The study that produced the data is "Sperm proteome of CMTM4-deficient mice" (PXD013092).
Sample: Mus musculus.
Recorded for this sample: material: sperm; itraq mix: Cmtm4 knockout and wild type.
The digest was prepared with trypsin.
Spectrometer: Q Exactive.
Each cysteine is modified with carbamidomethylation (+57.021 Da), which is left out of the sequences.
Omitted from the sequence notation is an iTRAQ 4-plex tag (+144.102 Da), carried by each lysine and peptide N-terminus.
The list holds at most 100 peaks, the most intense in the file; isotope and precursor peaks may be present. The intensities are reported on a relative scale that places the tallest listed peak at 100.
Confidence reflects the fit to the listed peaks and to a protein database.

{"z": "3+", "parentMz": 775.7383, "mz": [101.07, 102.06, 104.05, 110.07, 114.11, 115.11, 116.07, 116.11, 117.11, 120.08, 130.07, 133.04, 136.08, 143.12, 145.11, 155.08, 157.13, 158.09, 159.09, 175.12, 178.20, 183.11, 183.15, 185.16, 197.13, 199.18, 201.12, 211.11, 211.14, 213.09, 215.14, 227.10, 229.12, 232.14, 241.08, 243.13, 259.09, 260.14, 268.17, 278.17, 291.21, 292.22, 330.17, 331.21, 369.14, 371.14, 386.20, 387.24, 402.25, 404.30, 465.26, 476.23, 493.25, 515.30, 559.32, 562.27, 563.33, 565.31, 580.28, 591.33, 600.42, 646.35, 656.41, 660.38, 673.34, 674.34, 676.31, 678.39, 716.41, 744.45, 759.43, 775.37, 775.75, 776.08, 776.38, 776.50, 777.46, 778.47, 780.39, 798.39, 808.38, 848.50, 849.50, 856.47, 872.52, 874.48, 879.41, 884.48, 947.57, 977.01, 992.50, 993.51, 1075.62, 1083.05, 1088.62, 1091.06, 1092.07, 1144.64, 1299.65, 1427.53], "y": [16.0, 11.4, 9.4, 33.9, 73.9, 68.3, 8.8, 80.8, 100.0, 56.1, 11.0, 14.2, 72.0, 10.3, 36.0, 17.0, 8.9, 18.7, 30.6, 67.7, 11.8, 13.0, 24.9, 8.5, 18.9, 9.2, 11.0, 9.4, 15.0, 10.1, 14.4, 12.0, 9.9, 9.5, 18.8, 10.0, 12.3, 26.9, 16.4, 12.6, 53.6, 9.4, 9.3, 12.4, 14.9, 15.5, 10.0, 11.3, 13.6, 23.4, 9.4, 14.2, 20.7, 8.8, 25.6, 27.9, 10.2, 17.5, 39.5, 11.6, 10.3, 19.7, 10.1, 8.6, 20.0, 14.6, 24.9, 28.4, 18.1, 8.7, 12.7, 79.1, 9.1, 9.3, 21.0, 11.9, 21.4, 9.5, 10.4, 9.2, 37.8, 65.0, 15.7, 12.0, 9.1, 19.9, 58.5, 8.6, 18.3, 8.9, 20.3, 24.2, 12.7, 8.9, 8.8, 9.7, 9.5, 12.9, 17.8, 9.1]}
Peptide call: GQYSPMAIEEQVAVIYAGVR
Conf.: 0.99
Precursor error: -1.1 ppm
Precursor neutral mass: 2324.193 Da
Fragment ions: 101.07 imm(Q), 102.06 imm(E), 104.05 imm(M), 114.11 reporter ion, 115.11 reporter ion, 116.11 reporter ion, 117.11 reporter ion, 136.08 imm(Y), 145.11 cleaved tag, 158.09 y1-NH3, 175.12 y1, 331.21 y3, 402.25 y4, 465.26 a3, 476.23 b3-NH3, 493.25 b3, 562.27 b4-H2O, 565.31 y5, 580.28 b4, 678.39 y6, 777.46 y7, 778.47 y7 isotope, 780.39 a6, 808.38 b6, 848.50 y8, 849.50 y8 isotope, 879.41 b7, 947.57 y9, 992.50 b8, 993.51 b8 isotope, 1075.62 y10